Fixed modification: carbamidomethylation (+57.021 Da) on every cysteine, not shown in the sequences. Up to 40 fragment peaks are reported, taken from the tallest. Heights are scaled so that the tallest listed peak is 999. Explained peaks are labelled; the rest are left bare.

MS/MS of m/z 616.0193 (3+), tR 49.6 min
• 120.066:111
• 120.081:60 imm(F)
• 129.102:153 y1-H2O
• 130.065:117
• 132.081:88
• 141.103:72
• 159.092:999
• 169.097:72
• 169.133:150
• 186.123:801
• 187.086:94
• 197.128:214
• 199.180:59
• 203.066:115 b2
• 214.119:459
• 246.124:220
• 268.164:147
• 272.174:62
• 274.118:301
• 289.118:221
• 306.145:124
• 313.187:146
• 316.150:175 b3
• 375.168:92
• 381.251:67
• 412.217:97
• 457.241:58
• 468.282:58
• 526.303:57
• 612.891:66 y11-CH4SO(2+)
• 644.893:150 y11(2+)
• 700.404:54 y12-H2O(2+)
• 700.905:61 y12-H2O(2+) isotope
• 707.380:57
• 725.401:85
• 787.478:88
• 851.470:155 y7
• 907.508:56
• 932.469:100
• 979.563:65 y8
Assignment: SDLIEPVIKPM[Oxidation]LSFLK [0.90]
Modifications: oxidation on M11 | Monoisotopic mass: 1845.0322 Da | Source protein: glucan endo-1,3-beta-D-glucosidase (OLEA9_A078014, A0A8S0UNL5) | Position in protein: 176-191 | Measured neutral mass: 1845.036 Da | Residues the ladder does not order: S1-D2, I4-E5, P6-I8, P10-K16

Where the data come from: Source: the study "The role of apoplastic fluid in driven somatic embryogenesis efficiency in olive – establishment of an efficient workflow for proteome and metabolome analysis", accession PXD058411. The sample under study is from Olea europaea subsp. europaea. Sample conditions: strain: cultivar Galega vulgar, embryogenic line; material: conditioned culture medium (secretome). For digestion, trypsin was used. For these measurements the instrument was Orbitrap Exploris 240.